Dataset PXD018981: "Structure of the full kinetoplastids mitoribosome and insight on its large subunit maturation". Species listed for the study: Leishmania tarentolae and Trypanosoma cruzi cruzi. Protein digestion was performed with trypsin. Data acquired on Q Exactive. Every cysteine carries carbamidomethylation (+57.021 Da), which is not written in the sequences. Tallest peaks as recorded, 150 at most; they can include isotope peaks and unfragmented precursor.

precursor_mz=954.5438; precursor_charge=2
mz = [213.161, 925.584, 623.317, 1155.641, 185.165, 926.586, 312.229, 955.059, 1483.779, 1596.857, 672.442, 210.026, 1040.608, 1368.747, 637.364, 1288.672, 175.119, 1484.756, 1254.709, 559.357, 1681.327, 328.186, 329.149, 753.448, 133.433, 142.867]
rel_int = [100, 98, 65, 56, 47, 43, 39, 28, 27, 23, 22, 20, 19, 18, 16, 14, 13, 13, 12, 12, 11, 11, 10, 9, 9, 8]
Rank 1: VLVLDNVDDPGVLGTLLR (99%)
PTMs: none
Bonds covered: 11 of 17
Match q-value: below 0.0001
Protein's organism: Leishmania tarentolae
Measured neutral mass: 1907.073 Da
Order taken from the database: V1-L2, P10-V12, G14-L17
Fragment matches: 175.119 y1, 185.165 a2, 213.161 b2, 312.229 b3, 328.186 int(VLD), 559.357 y5, 637.364 b6-NH3, 672.442 y6, 753.448 b7, 925.584 y9, 926.586 y9 isotope, 1040.608 y10, 1155.641 y11, 1254.709 y12, 1368.747 y13, 1483.779 y14, 1596.857 y15